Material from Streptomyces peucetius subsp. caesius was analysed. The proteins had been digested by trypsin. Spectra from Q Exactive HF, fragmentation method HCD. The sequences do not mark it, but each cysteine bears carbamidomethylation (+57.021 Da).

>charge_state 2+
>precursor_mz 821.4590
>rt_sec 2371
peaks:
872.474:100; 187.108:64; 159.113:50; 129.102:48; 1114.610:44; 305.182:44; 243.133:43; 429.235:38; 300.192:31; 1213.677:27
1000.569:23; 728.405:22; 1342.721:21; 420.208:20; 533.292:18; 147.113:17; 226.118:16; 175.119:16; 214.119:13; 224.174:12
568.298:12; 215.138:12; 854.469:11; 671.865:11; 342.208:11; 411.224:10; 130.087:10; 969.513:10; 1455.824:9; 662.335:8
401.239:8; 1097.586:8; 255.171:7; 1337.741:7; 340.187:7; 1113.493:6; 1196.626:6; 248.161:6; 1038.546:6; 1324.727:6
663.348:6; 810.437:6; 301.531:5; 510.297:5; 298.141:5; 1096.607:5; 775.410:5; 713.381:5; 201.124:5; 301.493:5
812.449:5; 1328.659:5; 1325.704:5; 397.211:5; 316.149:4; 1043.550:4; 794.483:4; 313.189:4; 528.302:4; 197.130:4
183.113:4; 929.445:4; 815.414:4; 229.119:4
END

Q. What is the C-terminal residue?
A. The residue is lysine (K).

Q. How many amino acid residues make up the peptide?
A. 15 residues.

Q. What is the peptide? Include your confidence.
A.
#1 SVIEVNKPLEIDGTK 99%

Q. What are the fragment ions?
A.
y_8 872.474
b_2 187.108
a_2 159.113
y_1-18 129.102
y_10 1114.610
y_3 305.182
internal IE 243.133
b_4 429.235
b_3 300.192
y_11 1213.677
y_9 1000.569
y_13^2+ 728.405
y_12 1342.721
y_4 420.208
y_5 533.292
y_1 147.113
internal VN 214.119
internal PLEID 568.298
internal IE-28 215.138
y_8-18 854.469
y_12^2+ 671.865
b_4-18 411.224
y_1-17 130.087
y_6 662.335
a_4 401.239
y_10-17 1097.586
b_12 1337.741
internal PLE 340.187
y_2 248.161
y_12-17^2+ 663.348
b_5-18 510.297
y_10-18 1096.607
internal EV-28 201.124
parent-18^2+ 812.449
y_12-17 1325.704
b_5 528.302
internal EV 229.119

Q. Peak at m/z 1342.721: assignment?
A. The ion observed at m/z 1342.721 is y_12. It represents the last 12 residues (EVNKPLEIDGTK), charge 1+.

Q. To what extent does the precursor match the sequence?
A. The m/z should be 821.4565 in theory, so the error is +3.0 ppm.

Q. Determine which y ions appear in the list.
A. y1, y2, y3, y4, y5, y6, y8, y9, y10, y11, y12 and y13.

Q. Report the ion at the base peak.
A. The ion y_8 accounts for m/z 872.474: the last 8 residues (PLEIDGTK), charge 1+.